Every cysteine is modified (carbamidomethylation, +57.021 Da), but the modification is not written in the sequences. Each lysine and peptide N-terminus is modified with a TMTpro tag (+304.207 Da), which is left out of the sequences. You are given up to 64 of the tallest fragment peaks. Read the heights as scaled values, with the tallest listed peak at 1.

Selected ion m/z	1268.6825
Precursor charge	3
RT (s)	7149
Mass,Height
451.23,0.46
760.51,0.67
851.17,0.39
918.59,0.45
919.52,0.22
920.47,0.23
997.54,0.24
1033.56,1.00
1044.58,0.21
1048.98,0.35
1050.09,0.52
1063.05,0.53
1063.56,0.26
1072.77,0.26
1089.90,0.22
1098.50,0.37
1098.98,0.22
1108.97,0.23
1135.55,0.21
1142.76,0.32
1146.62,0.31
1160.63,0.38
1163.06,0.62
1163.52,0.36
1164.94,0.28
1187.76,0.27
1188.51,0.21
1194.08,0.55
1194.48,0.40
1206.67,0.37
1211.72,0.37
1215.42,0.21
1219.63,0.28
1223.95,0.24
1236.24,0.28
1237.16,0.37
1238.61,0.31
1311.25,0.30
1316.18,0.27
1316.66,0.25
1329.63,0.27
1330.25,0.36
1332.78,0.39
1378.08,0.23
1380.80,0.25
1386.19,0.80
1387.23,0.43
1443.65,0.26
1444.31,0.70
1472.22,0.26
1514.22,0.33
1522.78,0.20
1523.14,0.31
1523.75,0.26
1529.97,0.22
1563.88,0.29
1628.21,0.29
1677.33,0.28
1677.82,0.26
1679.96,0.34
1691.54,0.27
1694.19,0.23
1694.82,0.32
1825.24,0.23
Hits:
* LPAPVHICVSWESSSGIAEFWIN(deam)GTPLVK | 90%
Modified residues: deamidation on N23
Chemical formula: C164[13C]14H273N37[15N]4O48S
Monoisotopic mass: 3803.0254 Da
Precursor mass error: +0.1 ppm
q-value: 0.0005
From protein: Pentraxin family member (APCS, F7H1V9)
Organism: Macaca mulatta
Residues the ladder does not order: P2-I17, P26-L27
Assignments:
451.23: y1
760.51: y4
918.59: y6
1033.56: y7
1146.62: y8
1332.78: y9
1679.96: y12
1694.19: y28^2+
1063.05: b17^2+
1098.50: b18^2+
1163.06: b19^2+
1329.63: b21^2+
1386.19: b22^2+
1472.22: b24^2+
1523.14: b25^2+
1628.21: b27^2+
1677.33: b28^2+
997.54: b16-H2O^2+
1443.65: b23^2+ or y23^2+

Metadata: The material is from Macaca mulatta. Sample conditions: run type: fraction series; material: seminal fluid; mixed conditions: pre-THC, moderate THC, heavy THC and post-discontinuation samples plus pooled reference. enzyme=trypsin. The mass spectrometer was Orbitrap Fusion. Fragment tolerance: 0.5 m/z.